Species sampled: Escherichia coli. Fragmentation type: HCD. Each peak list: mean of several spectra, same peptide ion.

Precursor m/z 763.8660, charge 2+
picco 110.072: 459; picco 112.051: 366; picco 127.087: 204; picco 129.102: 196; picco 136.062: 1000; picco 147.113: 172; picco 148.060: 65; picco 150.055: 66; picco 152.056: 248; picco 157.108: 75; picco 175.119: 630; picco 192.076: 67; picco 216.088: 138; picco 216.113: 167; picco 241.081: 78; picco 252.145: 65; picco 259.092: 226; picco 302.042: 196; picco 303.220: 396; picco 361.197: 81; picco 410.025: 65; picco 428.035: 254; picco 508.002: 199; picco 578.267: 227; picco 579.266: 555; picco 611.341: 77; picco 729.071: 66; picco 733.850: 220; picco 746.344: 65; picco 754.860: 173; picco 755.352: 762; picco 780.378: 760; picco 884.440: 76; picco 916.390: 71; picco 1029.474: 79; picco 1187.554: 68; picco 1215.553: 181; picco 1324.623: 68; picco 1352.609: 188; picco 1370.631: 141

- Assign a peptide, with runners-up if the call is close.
  RYGHESGEIWHR (very high)

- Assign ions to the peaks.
  imm. H at 110.072, y1-H2O at 157.108, y1 at 175.119, y4 at 611.341, precursor-H2O 2+ at 754.860, precursor-NH3 2+ at 755.352, y6-NH3 at 780.378, y7 at 884.440, b8 at 916.390, b9 at 1029.474, a10 at 1187.554, b10 at 1215.553, a11 at 1324.623, b11 at 1352.609, y11 at 1370.631